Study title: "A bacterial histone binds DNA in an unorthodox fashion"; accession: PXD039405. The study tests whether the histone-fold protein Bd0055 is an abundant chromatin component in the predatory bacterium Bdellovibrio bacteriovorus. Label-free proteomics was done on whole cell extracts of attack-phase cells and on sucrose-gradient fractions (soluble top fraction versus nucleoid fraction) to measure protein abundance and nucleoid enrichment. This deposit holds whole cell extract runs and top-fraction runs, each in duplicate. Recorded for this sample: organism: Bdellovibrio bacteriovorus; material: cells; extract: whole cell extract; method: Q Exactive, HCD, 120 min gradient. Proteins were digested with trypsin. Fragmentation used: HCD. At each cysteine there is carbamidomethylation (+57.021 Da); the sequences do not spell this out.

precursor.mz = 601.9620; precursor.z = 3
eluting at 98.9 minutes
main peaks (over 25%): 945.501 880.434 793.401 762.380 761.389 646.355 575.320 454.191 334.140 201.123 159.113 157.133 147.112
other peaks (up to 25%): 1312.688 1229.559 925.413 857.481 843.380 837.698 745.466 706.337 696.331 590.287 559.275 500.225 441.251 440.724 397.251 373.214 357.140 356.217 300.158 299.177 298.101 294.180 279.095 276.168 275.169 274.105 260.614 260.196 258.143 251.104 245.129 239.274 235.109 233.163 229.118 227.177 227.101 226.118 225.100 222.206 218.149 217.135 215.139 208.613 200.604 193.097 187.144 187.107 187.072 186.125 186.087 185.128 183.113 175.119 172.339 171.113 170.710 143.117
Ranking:
- KFDAIADYSGASHFFK	confident
Modified residues: none
Formula: C85H118N20O24
Theoretical neutral mass: 1802.8628 Da
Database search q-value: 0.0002
Protein match: Putative adenylate cyclase (cyaA10, Q6MJU7)
Residues: 99-114
Species: Bdellovibrio bacteriovorus
Order not fixed by the main ion series: K1-F2, D3-I5, G10-H13
Fragment ions: 147.112 (y1) | 276.168 (b2) | 294.180 (y2) | 300.158 (internal DAI) | 334.140 (internal FDA) | 440.724 (y8++) | 441.251 (y3) | 575.320 (b5) | 646.355 (b6) | 761.389 (b7) | 793.401 (y7) | 880.434 (y8) | 1229.559 (y11)